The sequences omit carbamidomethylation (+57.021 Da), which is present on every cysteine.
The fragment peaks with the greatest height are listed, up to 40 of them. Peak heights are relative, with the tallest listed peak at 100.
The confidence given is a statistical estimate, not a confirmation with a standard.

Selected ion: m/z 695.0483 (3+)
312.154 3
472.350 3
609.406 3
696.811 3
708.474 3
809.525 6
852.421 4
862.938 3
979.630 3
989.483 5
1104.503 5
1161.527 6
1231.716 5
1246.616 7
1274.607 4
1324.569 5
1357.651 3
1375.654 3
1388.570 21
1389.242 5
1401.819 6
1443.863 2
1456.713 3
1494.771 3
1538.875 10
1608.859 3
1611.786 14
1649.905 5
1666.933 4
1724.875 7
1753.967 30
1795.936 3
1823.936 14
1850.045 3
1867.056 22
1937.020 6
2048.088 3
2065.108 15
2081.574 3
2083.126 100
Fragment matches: y4 at 472.350, y5 +H at 609.406, y6 +V at 708.474, y7 +T at 809.525, y9 +GL at 979.630, y11 +HD at 1231.716, y13 +GI at 1401.819, y14 +H at 1538.875, y15 +Q at 1666.933, y16 +S at 1753.967, y17 +L at 1867.056, b8 at 852.421, b9 +H at 989.483, b10 +D at 1104.503, b11 +G at 1161.527, b12 +L at 1274.607, b13 +T at 1375.654, b15 +VH at 1611.786, b16 +L at 1724.875, b16(2+) at 862.938, b17 +V at 1823.936, b18 +I at 1937.020, y15-NH3 at 1649.905, b3-H2O at 312.154, b13-H2O at 1357.651, b14-H2O at 1456.713, a12 at 1246.616, a17 at 1795.936, parent at 2083.126
Match: DTLSQHGIHDGLTVHLVIK
Conf.: 99%
Modifications: none
Elemental formula: C92H151N27O28
Monoisotopic mass: 2082.1222 Da
Precursor mass error: +0.4 ppm
Intensity explained: 81%
Backbone bonds with an ion: 16 of 18
Source protein: Ubiquilin-1 (Ubqln1, Q8R317)
Taxon: Mus musculus
Measured neutral mass: 2082.123 Da
Termini: one end was not made by the enzyme

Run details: The origin of the sample is Mus musculus. Sample details: treatment: proximity-dependent biotinylation of Lima1 interactors; extract: anti-biotin antibody enrichment of biotinylated peptides. Proteolysis: trypsin. Data were collected on timsTOF Pro. These are deconvoluted peaks, so an ion of higher charge, the precursor included, can appear at its 1+ m/z.